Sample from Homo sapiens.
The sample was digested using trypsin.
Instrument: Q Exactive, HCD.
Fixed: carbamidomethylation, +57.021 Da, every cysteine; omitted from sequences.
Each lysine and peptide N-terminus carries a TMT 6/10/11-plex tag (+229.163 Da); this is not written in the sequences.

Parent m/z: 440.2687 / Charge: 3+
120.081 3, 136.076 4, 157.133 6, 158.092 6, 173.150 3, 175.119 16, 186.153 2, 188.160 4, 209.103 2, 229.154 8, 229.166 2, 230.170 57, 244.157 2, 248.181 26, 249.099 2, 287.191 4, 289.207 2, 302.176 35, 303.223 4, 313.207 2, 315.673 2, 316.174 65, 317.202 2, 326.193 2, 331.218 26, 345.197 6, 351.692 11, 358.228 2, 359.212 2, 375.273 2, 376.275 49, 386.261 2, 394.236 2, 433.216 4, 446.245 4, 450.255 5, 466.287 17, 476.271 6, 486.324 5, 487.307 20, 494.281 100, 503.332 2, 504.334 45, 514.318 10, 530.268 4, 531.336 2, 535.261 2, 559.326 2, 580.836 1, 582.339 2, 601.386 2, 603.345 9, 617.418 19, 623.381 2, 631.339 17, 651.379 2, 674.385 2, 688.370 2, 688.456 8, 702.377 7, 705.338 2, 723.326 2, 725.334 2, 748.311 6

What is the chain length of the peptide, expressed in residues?
Its length is 7 residues.

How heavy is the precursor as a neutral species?
1317.784 Da, where the mass equals 3 times (m/z − 1.00728).

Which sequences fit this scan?
TYHAIQK, probability 99%

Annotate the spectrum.
136.076 is imm(Y) | 209.103 is int HA | 230.170 is tag ion | 244.157 is y2-17^2 | 303.223 is a1 | 316.174 is b3^2 | 331.218 is b1 | 351.692 is b4^2 | 376.275 is y1 | 466.287 is a2 | 476.271 is b2-18 | 486.324 is y2-18 | 487.307 is y2-17 | 494.281 is b2 | 504.334 is y2 | 603.345 is a3 | 617.418 is y3 | 631.339 is b3 | 674.385 is a4 | 688.456 is y4 | 702.377 is b4

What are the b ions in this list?
b1, b2, b3 and b4.